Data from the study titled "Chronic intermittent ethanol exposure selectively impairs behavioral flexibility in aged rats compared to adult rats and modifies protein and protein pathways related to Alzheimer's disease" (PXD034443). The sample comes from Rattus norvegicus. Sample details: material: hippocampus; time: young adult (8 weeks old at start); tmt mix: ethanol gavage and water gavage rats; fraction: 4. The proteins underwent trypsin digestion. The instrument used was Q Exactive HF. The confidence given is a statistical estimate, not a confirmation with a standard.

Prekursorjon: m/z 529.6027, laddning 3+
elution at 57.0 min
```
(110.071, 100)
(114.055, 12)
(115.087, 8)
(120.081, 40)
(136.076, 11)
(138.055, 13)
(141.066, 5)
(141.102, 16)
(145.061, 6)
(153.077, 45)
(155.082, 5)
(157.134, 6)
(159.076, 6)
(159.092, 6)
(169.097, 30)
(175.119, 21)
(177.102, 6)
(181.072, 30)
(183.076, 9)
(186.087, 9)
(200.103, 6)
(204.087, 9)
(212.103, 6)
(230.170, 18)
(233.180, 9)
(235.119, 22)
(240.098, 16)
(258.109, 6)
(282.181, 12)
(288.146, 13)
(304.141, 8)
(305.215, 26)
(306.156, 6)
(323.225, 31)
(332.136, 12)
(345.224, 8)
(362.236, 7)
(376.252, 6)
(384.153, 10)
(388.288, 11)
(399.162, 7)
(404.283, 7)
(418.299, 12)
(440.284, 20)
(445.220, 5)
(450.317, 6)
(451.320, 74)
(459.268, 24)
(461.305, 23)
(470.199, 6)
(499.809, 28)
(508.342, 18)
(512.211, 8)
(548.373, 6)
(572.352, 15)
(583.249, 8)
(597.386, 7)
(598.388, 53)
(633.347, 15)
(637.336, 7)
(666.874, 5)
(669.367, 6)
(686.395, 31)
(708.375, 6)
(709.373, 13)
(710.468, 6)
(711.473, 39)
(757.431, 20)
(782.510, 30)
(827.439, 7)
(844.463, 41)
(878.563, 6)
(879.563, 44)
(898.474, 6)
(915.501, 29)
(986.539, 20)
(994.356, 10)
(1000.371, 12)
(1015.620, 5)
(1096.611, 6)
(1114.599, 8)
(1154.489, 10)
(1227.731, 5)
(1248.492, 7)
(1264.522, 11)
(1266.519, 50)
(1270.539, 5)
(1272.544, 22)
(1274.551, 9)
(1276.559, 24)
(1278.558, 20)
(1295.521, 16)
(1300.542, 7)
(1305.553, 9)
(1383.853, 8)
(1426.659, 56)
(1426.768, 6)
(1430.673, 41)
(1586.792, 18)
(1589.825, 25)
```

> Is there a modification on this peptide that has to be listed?
Yes, acetylation on the N-terminus.

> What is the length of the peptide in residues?
Its length is 18 residues.

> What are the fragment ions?
y1 +R (175.119), y3 +AV (345.224), y4 +N (459.268), y5 +L (572.352), y6 +N (686.395), y7 +A (757.431), y8 +S (844.463), y9 +A (915.501), y10 +A (986.539), y12 +GA (1114.599), b1 +(+42.01)-A (114.055), b3 +SG (258.109), y6-NH3 (669.367), y8-NH3 (827.439), y9-NH3 (898.474), b2-H2O (183.076), b3-H2O (240.098), b5-H2O (384.153), b7-H2O (512.211), b8-H2O (583.249), precursor (1586.792)

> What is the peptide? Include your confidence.
(+42.01)-ASGSGAGAAASANLNAVR
Est. probability: 0.99
Competing matches: none in contention

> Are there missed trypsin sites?
Missed sites: 0.